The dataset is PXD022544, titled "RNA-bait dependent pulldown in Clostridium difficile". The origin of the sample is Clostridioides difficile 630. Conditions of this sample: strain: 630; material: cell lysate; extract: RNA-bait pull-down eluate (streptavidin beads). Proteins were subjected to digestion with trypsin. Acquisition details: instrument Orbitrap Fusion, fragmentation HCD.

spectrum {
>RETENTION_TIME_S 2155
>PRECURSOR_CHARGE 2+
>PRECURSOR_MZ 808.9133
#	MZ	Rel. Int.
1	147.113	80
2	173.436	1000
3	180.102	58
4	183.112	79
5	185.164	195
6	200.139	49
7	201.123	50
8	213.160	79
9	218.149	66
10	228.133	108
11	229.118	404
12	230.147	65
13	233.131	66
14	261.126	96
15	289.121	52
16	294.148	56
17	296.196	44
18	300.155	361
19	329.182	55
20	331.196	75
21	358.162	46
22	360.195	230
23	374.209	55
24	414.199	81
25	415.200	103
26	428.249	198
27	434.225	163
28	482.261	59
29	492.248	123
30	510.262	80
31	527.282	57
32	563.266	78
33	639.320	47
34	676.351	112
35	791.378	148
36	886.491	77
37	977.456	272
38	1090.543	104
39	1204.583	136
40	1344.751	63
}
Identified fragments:
ion	m/z
y1 +K	147.113
y2 +A	218.149
y4 +SE	434.225
y5 +E	563.266
y6 +L	676.351
y7 +D	791.378
y8 +W	977.456
y9 +L	1090.543
y10 +N	1204.583
b2 +ID	229.118
b3 +A	300.155
b5 +LN	527.282
y2-H2O	200.139
y3-H2O	329.182
a2	201.123
int. LN	228.133
int. DLE	358.162
int. DALN	414.199
int. LWD	415.200
Best hit: IDALNLWDLESEAK (confidence 99%)
Elemental formula: C72H113N17O25
Precursor error: +1.7 ppm
Cleavages seen: 11 of 13
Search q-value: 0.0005
Taxon: Clostridioides difficile
Order taken from the database: I1-D2, S11-E12